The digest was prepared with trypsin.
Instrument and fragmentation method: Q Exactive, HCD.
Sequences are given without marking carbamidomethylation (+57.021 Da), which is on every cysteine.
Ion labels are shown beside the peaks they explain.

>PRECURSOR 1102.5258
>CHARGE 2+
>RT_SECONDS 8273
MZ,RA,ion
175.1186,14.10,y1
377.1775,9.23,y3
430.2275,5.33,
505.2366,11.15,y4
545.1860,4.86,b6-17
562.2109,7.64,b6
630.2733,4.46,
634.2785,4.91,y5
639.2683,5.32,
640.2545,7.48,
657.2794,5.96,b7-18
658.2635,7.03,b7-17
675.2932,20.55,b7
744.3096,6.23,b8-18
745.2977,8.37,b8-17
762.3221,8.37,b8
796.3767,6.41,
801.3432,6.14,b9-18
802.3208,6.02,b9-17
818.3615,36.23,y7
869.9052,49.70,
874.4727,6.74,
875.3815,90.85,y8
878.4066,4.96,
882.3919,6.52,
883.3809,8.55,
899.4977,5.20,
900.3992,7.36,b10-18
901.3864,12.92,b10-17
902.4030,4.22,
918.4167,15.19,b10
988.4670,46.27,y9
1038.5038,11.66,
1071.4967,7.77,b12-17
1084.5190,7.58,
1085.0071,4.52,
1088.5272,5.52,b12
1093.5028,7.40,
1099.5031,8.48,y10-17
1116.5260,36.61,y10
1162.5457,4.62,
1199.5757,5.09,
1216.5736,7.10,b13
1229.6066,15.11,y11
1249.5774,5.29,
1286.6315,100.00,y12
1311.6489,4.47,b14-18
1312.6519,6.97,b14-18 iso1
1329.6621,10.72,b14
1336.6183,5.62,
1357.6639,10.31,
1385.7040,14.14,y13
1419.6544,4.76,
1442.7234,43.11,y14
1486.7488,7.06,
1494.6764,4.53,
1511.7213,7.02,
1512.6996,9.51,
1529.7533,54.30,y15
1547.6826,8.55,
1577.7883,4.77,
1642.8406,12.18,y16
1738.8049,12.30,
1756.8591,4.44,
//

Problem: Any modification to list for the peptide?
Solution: No, nothing to report.

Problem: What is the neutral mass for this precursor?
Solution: 2203.037 Da, the result of (m/z minus 1.00728) times 2.

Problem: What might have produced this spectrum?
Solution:
1. DSTSGNLSGVGLQLGPSEQSDR	99%